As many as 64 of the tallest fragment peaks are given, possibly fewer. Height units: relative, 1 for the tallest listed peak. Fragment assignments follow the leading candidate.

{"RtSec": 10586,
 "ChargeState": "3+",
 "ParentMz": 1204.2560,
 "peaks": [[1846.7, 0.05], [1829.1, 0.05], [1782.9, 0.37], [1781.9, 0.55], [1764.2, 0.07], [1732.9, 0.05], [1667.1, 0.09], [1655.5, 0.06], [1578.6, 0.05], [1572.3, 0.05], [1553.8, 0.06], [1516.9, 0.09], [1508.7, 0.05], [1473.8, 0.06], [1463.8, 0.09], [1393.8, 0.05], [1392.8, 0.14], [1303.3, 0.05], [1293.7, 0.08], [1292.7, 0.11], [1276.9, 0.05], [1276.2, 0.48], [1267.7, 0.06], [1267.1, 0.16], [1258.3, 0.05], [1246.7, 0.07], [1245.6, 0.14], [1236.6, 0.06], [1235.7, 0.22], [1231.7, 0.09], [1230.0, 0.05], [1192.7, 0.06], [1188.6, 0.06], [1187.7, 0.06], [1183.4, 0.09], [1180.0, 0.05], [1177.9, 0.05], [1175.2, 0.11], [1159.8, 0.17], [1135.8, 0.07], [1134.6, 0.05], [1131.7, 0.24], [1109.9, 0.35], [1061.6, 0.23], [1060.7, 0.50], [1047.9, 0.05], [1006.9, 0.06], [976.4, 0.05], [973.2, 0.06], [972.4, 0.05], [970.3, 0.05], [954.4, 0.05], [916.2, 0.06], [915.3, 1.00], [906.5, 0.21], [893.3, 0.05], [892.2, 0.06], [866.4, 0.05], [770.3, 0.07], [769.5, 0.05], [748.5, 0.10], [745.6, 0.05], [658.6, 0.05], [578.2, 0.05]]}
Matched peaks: {"b4": 658.6, "b5": 745.6, "y6": 748.5, "y17++": 915.3, "y9": 1060.7, "y9 M+1": 1061.6, "b19++": 1109.9, "y10": 1131.7, "b8": 1134.6, "b21-H2O++": 1231.7, "b9": 1235.7, "b9 M+1": 1236.6, "y11": 1245.6, "y11 M+1": 1246.7, "b22-H2O++": 1267.1, "b22++": 1276.2, "b10": 1292.7, "b10 M+1": 1293.7, "y24++": 1303.3, "y12": 1392.8, "y12 M+1": 1393.8, "y13": 1463.8, "b28-H2O++": 1572.3, "y17": 1829.1}
Best hit: [TMT6plex]-LESVSFNQTGPYN[Deamidated]DPPGNAFNAPSQGLQFQR (0.40); alternatively [TMT6plex]-LESVSFNQTGPYNDPPGN[Deamidated]AFNAPSQGLQFQR (0.35); alternatively [TMT6plex]-LESVSFNQ[Deamidated]TGPYNDPPGNAFNAPSQGLQFQR (0.05); alternatively anything else (0.20)
Positional isomers that this scan does not fully resolve.
Neutral mass: 3609.746 Da

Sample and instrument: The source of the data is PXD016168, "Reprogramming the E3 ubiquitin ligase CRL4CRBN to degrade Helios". Sample origin: Homo sapiens. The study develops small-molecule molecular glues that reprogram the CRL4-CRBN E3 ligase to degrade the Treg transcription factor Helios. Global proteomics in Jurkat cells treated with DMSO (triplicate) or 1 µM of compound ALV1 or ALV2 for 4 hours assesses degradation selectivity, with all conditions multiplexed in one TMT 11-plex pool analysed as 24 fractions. Experimental condition: run type: fraction series; strain: Jurkat; material: cells; health: T-cell acute lymphoblastic leukemia cell line; time: 4 hours; tmt channels: vehicle (DMSO) x3, ALV1 1 µM, ALV2 1 µM; fraction: 17. The protease here was trypsin. Data were collected with CID fragmentation on Orbitrap Fusion Lumos. Fragment tolerance: 0.5 m/z.